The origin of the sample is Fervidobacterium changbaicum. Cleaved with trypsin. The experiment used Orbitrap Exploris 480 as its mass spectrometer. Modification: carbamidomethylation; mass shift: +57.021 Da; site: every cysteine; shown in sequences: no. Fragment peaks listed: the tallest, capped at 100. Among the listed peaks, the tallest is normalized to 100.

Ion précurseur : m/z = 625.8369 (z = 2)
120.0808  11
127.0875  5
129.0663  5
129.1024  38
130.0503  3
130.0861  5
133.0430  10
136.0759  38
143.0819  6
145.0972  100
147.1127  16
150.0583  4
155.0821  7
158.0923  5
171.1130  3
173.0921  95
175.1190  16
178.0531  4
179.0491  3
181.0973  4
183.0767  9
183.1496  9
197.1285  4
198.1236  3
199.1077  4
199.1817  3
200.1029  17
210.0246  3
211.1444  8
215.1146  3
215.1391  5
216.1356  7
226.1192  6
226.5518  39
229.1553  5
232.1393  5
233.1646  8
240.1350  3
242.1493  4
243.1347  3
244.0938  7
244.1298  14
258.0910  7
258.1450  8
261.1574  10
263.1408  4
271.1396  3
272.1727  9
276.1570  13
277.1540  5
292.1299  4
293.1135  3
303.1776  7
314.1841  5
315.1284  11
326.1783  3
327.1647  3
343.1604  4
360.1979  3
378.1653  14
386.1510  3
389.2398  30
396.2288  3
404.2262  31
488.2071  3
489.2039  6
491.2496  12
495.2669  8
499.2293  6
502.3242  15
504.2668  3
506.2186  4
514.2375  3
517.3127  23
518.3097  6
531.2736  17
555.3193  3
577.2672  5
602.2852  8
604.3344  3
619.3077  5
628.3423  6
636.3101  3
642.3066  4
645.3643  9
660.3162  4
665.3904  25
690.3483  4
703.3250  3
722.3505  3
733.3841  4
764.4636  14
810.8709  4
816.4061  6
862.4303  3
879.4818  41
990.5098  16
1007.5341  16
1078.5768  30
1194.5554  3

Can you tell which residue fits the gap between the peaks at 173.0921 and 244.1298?
Measured gap 71.0377 versus residue mass 71.0371: a match to alanine (A).

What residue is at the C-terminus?
That is lysine (K).

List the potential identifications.
TAAQDVYILEK (prob. 99%)

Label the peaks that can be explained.
147.11 is y1, 276.16 is y2, 389.24 is y3, 502.32 is y4, 665.39 is y5, 879.48 is y7, 1007.53 is y8, 1078.58 is y9, 173.09 is b2, 244.13 is b3, 862.43 is b8, 129.10 is y1-H2O, 130.09 is y1-NH3, 258.15 is y2-H2O, 990.51 is y8-NH3, 495.27 is y8-H2O^2, 531.27 is y9-NH3^2, 155.08 is b2-H2O, 226.12 is b3-H2O, 145.10 is a2, 216.14 is a3, 143.08 is int. AA, 200.10 is int. AQ, 215.14 is int. LE-CO, 243.13 is int. LE, 244.09 is int. QD, 263.14 is int. VY, 271.14 is int. AAQ, 277.15 is int. YI, 315.13 is int. AQD, 343.16 is int. QDV, 378.17 is int. DVY, 491.25 is int. DVYI, 136.08 is imm. Y

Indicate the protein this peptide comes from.
ABC transporter permease (CBS1_06685, A0ABX5QSN2), residues 528 to 538.

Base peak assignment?
m/z 145.0972: a2, the first 2 residues (TA), charge 1+, minus CO.